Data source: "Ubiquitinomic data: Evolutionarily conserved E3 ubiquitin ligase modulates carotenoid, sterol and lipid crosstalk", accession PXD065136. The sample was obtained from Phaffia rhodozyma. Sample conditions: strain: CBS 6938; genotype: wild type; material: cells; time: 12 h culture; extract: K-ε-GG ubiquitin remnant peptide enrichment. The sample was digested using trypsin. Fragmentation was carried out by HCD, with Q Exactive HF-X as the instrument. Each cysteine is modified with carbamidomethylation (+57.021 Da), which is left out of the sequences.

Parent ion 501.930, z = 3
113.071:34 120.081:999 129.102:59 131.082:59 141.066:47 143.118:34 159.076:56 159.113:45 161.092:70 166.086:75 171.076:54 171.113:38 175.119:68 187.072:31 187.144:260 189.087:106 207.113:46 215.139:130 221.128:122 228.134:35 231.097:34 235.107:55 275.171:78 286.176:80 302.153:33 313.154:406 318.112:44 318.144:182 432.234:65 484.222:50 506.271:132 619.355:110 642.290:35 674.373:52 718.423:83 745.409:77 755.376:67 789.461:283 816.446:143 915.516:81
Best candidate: GTEGMIVAAK(gg)WAR
Assignment confidence: fairly confident
Alternative assignments: none close
Chemical formula: C65H106N20O19S; Monoisotopic mass: 1502.7664 Da; Matched intensity: 15%; Bond coverage: 7 of 12; Protein: CTP synthase (A0A0F7SNE7); Protein positions: 383-395; Taxon: Phaffia rhodozyma; Measured neutral mass: 1502.768 Da
Fragment matches:
* 131.082 = a2
* 141.066 = b2-H2O
* 159.076 = b2
* 175.119 = y1
* 432.234 = y3
* 674.373 = y4
* 745.409 = y5
* 816.446 = y6
* 915.516 = y7